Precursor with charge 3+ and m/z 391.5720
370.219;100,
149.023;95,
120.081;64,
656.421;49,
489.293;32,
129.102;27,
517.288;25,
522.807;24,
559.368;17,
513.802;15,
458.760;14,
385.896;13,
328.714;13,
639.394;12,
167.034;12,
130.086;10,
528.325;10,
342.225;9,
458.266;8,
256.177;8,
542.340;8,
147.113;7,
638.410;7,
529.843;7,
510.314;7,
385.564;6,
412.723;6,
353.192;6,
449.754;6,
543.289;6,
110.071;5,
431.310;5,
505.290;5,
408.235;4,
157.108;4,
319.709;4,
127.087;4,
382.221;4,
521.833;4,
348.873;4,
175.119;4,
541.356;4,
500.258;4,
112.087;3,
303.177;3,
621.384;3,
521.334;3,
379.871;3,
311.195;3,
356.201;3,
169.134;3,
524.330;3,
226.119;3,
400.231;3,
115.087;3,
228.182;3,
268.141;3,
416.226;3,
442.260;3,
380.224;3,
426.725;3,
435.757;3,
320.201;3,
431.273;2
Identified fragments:
370.219,b3
120.081,b2-NH3++
656.421,y5
489.293,a4
129.102,y1-H2O
517.288,b4
559.368,y4
513.802,b8++
385.896,prec-NH3+++
328.714,y5++
639.394,y5-NH3
130.086,y1-NH3
342.225,a3
256.177,b2
542.340,y4-NH3
147.113,y1
510.314,int. PQRK
385.564,prec-H2O+++
353.192,b3-NH3
449.754,b7++
431.310,y3
505.290,b8-NH3++
382.221,int. PQR
541.356,y4-H2O
500.258,b4-NH3
112.087,immonium R-NH3
226.119,int. PQ
228.182,a2
320.201,y5-NH3++
ID: RVNFPQRKK
Estimated probability: 0.99
Calculated monoisotopic mass: 1171.6938 Da
Error: +0.3 ppm
Bond coverage: 7 of 8
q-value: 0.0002
Organism: Homo sapiens
Precursor neutral mass: 1171.694 Da

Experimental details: The specimen is from Homo sapiens. Sample details: extract: HLA-I bound peptides (immunoprecipitation). The samples were not digested with a protease. The instrument in this experiment was Orbitrap Fusion Lumos; ions were fragmented by HCD.